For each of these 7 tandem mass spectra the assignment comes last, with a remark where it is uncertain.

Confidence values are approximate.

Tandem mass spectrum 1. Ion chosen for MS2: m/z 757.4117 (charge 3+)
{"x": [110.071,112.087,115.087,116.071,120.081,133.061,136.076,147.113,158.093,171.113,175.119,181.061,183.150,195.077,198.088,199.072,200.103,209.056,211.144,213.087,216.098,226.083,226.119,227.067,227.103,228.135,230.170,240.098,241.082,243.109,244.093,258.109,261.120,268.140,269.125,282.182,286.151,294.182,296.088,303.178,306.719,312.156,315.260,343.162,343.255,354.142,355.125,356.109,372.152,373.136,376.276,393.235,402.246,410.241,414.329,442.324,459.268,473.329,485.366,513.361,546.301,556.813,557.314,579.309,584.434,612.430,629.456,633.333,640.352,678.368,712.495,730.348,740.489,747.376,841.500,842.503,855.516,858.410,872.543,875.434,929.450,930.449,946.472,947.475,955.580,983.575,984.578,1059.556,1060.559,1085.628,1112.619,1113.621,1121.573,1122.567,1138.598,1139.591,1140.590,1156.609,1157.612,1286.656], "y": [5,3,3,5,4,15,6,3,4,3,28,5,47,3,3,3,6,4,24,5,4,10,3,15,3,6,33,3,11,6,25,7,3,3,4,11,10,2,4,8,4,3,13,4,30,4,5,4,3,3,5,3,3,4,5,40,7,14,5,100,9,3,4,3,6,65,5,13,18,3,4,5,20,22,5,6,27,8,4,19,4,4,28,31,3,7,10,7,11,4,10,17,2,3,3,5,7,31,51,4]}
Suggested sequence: [+229.1629]-IVAVQDQEPLAQNSSGVQR at M+2
Est. probability: 0.99
Modified residues: a TMT 6/10/11-plex tag on the N-terminus; Monoisotopic mass: 2267.2073 Da; Bond coverage: 18 of 18; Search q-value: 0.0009; From protein: Uncharacterized protein, isoform G (Dmel\CG12065, A0A6H2EDG9); Position in protein: 55-73; Taxon: Drosophila melanogaster
Peak labels: 112.087: immonium R-NH3, 158.093: y1-NH3, 171.113: internal-VA, 175.119: y1, 183.150: internal-PL-CO, 200.103: internal-AQ, 211.144: internal-PL, 216.098: internal-QD-CO, 227.103: internal-EP, 228.135: internal-VQ, 230.170: cleaved tag, 240.098: internal-QE-H2O, 243.109: internal-QN, 244.093: internal-QD, 258.109: internal-QE, 282.182: internal-PLA, 286.151: y2-NH3, 303.178: y2, 315.260: a1, 343.162: internal-VQD, 343.255: b1, 355.125: internal-DQE-H2O, 372.152: internal-QDQ, 373.136: internal-DQE, 402.246: y3, 410.241: internal-PLAQ, 414.329: a2, 442.324: b2, 459.268: y4, 485.366: a3, 513.361: b3, 546.301: y5, 584.434: a4, 612.430: b4, 633.333: y6, 712.495: a5, 730.348: y7-NH3, 740.489: b5, 747.376: y7, 855.516: b6, 858.410: y8-NH3, 875.434: y8, 929.450: y9-NH3, 930.449: y9-NH3 M+1, 946.472: y9, 947.475: y9 M+1, 955.580: a7, 983.575: b7, 984.578: b7 M+1, 1059.556: y10, 1060.559: y10 M+1, 1112.619: b8, 1113.621: b8 M+1, 1138.598: y11-H2O, 1139.591: y11-NH3, 1140.590: y11-NH3 M+1, 1156.609: y11, 1157.612: y11 M+1

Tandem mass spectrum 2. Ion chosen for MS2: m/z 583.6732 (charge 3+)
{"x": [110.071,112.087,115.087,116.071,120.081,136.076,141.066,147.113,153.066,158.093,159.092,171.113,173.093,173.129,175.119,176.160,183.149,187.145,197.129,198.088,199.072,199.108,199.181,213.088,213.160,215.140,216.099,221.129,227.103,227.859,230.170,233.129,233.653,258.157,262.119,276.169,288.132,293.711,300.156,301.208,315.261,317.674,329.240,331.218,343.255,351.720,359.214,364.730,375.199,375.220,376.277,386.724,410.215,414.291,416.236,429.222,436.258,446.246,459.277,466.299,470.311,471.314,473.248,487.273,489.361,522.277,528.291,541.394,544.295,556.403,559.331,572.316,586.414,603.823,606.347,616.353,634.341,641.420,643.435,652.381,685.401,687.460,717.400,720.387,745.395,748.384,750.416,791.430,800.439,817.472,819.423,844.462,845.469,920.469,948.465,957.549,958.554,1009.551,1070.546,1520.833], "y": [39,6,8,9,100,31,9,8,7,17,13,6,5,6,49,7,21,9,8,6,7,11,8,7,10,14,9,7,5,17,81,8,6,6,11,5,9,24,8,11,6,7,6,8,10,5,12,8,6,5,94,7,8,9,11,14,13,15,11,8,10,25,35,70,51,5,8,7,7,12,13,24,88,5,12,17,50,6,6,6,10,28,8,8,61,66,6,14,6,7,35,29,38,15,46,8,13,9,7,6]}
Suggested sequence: [+229.1629]-EGAFNAEITPIK[+229.1629] at M+1
Est. probability: 0.99
Modified residues: a TMT 6/10/11-plex tag on the N-terminus and a TMT 6/10/11-plex tag on K12; Monoisotopic mass: 1746.9922 Da; Bond coverage: 11 of 11; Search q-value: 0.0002; From protein: HL08109p (Acaa, Q9VL70); Position in protein: 198-209; Taxon: Drosophila melanogaster
Peak labels: 120.081: immonium F, 230.170: cleaved tag, 293.711: y3^2+, 331.218: a1, 359.214: b1, 376.277: y1, 416.236: b2, 459.277: a3, 487.273: b3, 489.361: y2, 586.414: y3, 606.347: a4, 634.341: b4, 687.460: y4, 720.387: a5, 748.384: b5, 791.430: a6, 819.423: b6, 920.469: a7, 948.465: b7

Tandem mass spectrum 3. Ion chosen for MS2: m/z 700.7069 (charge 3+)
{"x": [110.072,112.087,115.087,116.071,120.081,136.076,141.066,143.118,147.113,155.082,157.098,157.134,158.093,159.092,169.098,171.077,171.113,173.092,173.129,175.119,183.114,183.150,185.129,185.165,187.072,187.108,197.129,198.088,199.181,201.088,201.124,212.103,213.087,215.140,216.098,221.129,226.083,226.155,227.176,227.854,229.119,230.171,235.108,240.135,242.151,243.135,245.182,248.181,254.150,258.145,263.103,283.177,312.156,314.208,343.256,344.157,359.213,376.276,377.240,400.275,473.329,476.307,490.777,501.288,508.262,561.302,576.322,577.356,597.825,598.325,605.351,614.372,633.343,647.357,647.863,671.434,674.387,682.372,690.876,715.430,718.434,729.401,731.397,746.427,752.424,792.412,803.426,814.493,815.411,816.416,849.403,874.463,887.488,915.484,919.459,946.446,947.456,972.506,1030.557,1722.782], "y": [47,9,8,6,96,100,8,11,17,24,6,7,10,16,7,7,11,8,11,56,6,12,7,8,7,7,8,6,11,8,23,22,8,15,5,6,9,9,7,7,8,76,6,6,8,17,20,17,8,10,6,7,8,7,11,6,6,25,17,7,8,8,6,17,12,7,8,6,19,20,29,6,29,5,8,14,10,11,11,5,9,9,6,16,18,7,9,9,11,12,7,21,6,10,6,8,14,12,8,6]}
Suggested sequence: [+229.1629]-FVEFYGPGVAELSIADR at M+1
Est. probability: 0.99
Modified residues: a TMT 6/10/11-plex tag on the N-terminus; Monoisotopic mass: 2098.0938 Da; Bond coverage: 12 of 16; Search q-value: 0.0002
Peak labels: 112.087: immonium R-NH3, 120.081: immonium F, 136.076: immonium Y, 158.093: y1-NH3, 175.119: y1, 212.103: internal-GPG, 230.171: cleaved tag, 254.150: internal-PGV, 314.208: internal-LSI, 344.157: y3-NH3, 377.240: b1, 476.307: b2, 561.302: y5, 577.356: a3, 605.351: b3, 674.387: y6, 752.424: b4, 803.426: y7, 874.463: y8, 887.488: a5, 915.484: b5, 972.506: b6, 1030.557: y10

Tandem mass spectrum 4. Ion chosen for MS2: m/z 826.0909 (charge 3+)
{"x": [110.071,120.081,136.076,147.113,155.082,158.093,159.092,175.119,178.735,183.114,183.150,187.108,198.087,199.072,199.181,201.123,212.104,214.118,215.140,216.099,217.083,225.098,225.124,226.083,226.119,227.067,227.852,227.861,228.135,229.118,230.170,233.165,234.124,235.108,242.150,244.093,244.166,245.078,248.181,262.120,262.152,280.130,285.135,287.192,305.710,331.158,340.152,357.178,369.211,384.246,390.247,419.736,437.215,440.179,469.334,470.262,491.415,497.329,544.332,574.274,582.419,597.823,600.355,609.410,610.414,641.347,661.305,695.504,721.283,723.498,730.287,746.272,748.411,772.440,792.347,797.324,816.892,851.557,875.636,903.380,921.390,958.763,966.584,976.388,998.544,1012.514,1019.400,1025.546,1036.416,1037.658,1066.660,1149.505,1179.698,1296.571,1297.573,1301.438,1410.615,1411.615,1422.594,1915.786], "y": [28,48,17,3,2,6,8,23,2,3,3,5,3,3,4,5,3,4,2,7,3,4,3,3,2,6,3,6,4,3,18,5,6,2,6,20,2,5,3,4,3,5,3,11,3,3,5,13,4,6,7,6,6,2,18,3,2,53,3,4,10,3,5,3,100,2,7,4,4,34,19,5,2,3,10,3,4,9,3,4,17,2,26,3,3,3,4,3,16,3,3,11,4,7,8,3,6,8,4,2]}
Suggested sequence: [+229.1629]-GPILLQDVNFLDEMSHFDR at M+1
Est. probability: 0.99
Modified residues: a TMT 6/10/11-plex tag on the N-terminus; Monoisotopic mass: 2474.2467 Da; Bond coverage: 17 of 18; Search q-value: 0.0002; From protein: Catalase (Cat, P17336); Position in protein: 46-64; Taxon: Drosophila melanogaster
Peak labels: 110.071: immonium H, 120.081: immonium F, 158.093: y1-NH3, 175.119: y1, 201.123: internal-LD-CO, 214.118: internal-VN, 216.099: internal-QD-CO, 217.083: internal-DE-CO, 225.098: internal-SH, 227.067: internal-DE-H2O, 229.118: internal-LD, 230.170: cleaved tag, 234.124: internal-NF-CO, 242.150: internal-LQ, 244.093: internal-QD, 245.078: internal-DE, 262.120: internal-NF, 285.135: internal-HF, 287.192: b1, 331.158: y5^2+, 357.178: internal-LQD, 384.246: b2, 437.215: y3, 469.334: a3, 470.262: internal-LLQD, 497.329: b3, 574.274: y4, 582.419: a4, 610.414: b4, 661.305: y5, 695.504: a5, 723.498: b5, 792.347: y6, 851.557: b6, 903.380: y7-H2O, 921.390: y7, 966.584: b7, 1019.400: y8-NH3, 1036.416: y8, 1149.505: y9, 1179.698: b9, 1296.571: y10, 1297.573: y10 M+1, 1410.615: y11, 1411.615: y11 M+1

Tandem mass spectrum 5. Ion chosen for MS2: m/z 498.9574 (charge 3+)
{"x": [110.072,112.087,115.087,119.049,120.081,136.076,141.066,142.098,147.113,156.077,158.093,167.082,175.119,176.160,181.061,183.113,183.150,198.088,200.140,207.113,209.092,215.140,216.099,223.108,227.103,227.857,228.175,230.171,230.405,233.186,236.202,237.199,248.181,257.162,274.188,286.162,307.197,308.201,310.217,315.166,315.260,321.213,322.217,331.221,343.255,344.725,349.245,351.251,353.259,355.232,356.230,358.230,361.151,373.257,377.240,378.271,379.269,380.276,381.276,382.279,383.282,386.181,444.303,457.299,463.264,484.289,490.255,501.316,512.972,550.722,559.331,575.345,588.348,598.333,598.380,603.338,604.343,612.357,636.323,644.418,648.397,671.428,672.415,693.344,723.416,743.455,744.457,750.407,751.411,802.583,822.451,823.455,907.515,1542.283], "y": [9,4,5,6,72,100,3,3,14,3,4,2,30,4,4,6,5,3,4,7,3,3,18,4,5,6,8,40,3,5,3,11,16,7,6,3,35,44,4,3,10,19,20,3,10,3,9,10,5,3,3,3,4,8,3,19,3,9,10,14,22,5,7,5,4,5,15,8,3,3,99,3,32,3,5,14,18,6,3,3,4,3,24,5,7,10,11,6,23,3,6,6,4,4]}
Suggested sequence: [+229.1629]-ITDIAYSQVVR at M+1
Est. probability: 0.99
Modified residues: a TMT 6/10/11-plex tag on the N-terminus; Monoisotopic mass: 1492.8452 Da; Bond coverage: 10 of 10; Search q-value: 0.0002; From protein: AFG3 like matrix AAA peptidase subunit 2, isoform A (Afg3l2, Q8T4G5); Position in protein: 671-681; Taxon: Drosophila melanogaster
Peak labels: 112.087: immonium R-NH3, 136.076: immonium Y, 158.093: y1-NH3, 175.119: y1, 230.171: cleaved tag, 257.162: y2-NH3, 274.188: y2, 286.162: y5-NH3^2+, 315.166: internal-SQV, 315.260: a1, 343.255: b1, 356.230: y3-NH3, 373.257: y3, 444.303: b2, 484.289: y4-NH3, 501.316: y4, 559.331: b3, 588.348: y5, 644.418: a4, 672.415: b4, 743.455: b5, 744.457: b5 M+1, 751.411: y6, 822.451: y7, 823.455: y7 M+1

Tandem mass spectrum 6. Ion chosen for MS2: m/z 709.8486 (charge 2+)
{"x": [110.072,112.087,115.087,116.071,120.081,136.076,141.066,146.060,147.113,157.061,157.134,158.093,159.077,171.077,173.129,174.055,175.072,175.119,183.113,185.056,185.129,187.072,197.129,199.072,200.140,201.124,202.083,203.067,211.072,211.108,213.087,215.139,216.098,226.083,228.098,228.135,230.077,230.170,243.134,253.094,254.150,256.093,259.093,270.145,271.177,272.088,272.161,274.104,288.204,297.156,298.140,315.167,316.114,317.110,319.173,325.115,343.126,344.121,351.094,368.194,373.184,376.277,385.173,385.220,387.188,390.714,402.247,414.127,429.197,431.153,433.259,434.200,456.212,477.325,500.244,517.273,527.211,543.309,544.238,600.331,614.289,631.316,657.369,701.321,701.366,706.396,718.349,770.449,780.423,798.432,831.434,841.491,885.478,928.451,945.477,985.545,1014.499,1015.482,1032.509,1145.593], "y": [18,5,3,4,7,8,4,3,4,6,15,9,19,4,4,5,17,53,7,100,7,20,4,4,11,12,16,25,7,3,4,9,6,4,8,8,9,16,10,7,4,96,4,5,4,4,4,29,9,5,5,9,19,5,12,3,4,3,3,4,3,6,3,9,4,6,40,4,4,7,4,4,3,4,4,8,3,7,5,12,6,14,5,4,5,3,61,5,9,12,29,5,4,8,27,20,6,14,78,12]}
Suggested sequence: DSALSNLSNDNIR
Est. probability: 0.99
Modified residues: none; Monoisotopic mass: 1417.6797 Da; Precursor mass error: +2.1 ppm; Bond coverage: 11 of 12; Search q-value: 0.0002
Peak labels: 112.087: immonium R-NH3, 141.066: internal-SA-H2O, 157.134: internal-AL-CO, 158.093: y1-NH3, 159.077: internal-SA, 173.129: internal-LS-CO, 175.072: a2, 175.119: y1, 183.113: internal-LS-H2O, 185.056: b2-H2O, 185.129: internal-AL, 200.140: internal-NL-CO, 201.124: internal-LS, 202.083: internal-SN, 203.067: b2, 228.135: internal-NL, 230.077: internal-ND, 254.150: internal-SAL-H2O, 256.093: b3-H2O, 271.177: y2-NH3, 272.161: internal-SAL, 274.104: b3, 288.204: y2, 297.156: internal-LSN-H2O, 315.167: internal-LSN, 317.110: internal-SND, 344.121: internal-NDN, 385.220: y3-NH3, 387.188: b4, 402.247: y3, 431.153: internal-SNDN, 456.212: b5-H2O, 500.244: y4-NH3, 517.273: y4, 614.289: y5-NH3, 631.316: y5, 718.349: y6, 831.434: y7, 928.451: y8-NH3, 945.477: y8, 1014.499: y9-H2O, 1015.482: y9-NH3, 1032.509: y9, 1145.593: y10

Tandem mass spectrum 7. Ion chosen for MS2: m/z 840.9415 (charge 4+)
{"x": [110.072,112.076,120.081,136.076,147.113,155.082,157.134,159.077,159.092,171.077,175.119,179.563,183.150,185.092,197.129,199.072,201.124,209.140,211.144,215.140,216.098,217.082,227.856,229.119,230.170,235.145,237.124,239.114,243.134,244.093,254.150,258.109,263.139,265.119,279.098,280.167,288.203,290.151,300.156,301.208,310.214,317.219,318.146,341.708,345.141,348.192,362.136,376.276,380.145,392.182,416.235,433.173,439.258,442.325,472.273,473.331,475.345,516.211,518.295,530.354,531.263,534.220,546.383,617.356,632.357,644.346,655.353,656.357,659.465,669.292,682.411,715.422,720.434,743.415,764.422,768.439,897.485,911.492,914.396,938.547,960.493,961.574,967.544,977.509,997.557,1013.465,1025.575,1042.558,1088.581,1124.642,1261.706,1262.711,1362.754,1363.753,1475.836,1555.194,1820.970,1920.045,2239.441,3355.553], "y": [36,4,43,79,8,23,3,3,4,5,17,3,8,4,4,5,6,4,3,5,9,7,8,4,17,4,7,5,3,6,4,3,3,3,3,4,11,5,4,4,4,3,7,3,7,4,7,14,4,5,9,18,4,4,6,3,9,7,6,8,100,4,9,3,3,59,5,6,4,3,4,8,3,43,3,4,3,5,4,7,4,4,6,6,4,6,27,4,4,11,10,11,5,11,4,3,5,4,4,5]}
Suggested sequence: [+229.1629]-ADDIVPGYDTYVTNELTHVSGLLHTELR at M+3
Est. probability: 0.80
Alternatives: [+229.1629]-ADDIVPGYDTYVTN[+0.9840]ELTHVSGLLHTELR at M+2 [0.10]
Peak labels, taking the likeliest candidate: 110.072: immonium H, 136.076: immonium Y, 155.082: internal-PG, 175.119: y1, 197.129: internal-VP, 199.072: internal-DT-H2O, 201.124: internal-VT, 215.140: internal-LT, 216.098: internal-TN, 217.082: internal-DT, 229.119: internal-DI, 230.170: cleaved tag, 235.145: internal-YV-CO, 237.124: internal-TY-CO, 239.114: internal-TH, 243.134: internal-EL, 244.093: internal-NE, 254.150: internal-VPG, 263.139: internal-YV, 265.119: internal-TY, 279.098: internal-YD, 288.203: y2, 301.208: b1, 310.214: internal-IVP, 318.146: internal-PGY, 345.141: internal-TNE, 362.136: internal-YDT-H2O, 380.145: internal-YDT, 416.235: b2, 433.173: internal-PGYD, 518.295: y4, 531.263: b3, 534.220: internal-PGYDT, 644.346: b4, 655.353: y5, 656.357: y5 M+1, 715.422: a5, 743.415: b5, 768.439: y6, 897.485: b7, 938.547: y8, 1025.575: y9, 1124.642: y10, 1261.706: y11, 1262.711: y11 M+1, 1362.754: y12, 1363.753: y12 M+1, 1475.836: y13

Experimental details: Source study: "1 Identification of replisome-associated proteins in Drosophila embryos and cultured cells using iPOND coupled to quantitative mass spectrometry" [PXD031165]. The sample material stems from Drosophila melanogaster. Recorded for this sample: extract: iPOND streptavidin pull-down of EdU-labelled nascent chromatin; multiplexed conditions: EdU pulse and thymidine chase replicates. Proteolysis was carried out with trypsin. Fragmentation by HCD.